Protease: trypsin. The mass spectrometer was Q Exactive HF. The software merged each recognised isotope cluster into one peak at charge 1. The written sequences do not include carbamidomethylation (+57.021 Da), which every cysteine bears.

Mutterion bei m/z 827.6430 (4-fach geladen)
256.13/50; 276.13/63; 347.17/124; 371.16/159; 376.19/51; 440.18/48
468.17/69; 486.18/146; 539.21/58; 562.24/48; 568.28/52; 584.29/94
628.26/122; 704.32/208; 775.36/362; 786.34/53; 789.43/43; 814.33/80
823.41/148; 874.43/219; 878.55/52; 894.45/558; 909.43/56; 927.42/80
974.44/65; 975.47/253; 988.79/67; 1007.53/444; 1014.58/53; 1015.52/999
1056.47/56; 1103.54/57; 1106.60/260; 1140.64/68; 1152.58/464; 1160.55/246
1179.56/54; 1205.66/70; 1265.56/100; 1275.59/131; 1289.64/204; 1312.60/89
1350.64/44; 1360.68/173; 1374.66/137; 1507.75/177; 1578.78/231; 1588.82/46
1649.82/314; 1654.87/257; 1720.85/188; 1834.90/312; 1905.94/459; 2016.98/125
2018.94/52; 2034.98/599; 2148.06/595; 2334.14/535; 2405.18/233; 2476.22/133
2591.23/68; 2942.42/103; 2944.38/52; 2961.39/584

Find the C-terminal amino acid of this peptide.
Arginine, symbol R.

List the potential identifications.
AFQPGTDDAAWLEANAAAFAHHPEQGSLTQR
Chance of being right: 0.99
Could also be: none close

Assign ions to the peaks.
276.13 → FQ internal
347.17 → b3
371.16 → PGTD internal
486.18 → PGTDD internal
568.28 → y10-NH3²⁺
584.29 → b6-H2O
789.43 → y7
909.43 → y17-NH3²⁺
1015.52 → y9
1152.58 → y10
1289.64 → y11
1360.68 → y12
1507.75 → y13
1578.78 → y14
1649.82 → y15
1720.85 → y16
1834.90 → y17
1905.94 → y18
2016.98 → y19-H2O
2018.94 → b20
2034.98 → y19
2148.06 → y20
2334.14 → y21
2405.18 → y22
2476.22 → y23
2591.23 → y24
2944.38 → y28-NH3
2961.39 → y28

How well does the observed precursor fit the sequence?
Calc. m/z 827.6433, error -0.4 ppm.

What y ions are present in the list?
y7, y9, y10, y11, y12, y13, y14, y15, y16, y17, y18, y19, y20, y21, y22, y23, y24 and y28.